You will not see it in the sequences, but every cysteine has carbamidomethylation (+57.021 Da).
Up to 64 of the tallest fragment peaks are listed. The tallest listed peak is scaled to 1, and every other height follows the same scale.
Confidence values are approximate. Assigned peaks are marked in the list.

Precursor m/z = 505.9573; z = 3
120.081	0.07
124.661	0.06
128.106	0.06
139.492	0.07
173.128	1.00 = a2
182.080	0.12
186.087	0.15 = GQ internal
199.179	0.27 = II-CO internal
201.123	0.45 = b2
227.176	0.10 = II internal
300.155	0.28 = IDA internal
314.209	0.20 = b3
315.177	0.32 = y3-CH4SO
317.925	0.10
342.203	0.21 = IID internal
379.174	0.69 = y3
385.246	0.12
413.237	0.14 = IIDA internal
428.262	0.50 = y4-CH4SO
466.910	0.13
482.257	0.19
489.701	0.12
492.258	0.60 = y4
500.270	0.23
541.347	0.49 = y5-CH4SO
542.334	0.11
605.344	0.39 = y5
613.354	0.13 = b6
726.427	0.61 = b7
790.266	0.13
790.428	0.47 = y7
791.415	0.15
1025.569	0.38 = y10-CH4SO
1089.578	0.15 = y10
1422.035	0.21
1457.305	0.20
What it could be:
1) SIIIDAIGQLIGM[Oxidation]R, probability 99%
Calculated monoisotopic mass: 1514.8490 Da | Precursor error: +0.7 ppm | Matched intensity: 78% | Cleavages seen: 8 of 13 | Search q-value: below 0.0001 | Observed mass: 1514.850 Da | Residues the ladder does not order: S1-I2, D5-A6, G8-Q9, G12-R14

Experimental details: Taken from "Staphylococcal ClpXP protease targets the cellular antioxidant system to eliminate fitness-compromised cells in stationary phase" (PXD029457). Sample origin: Staphylococcus aureus. Protease for the digest: trypsin. Acquired on Orbitrap Fusion Lumos.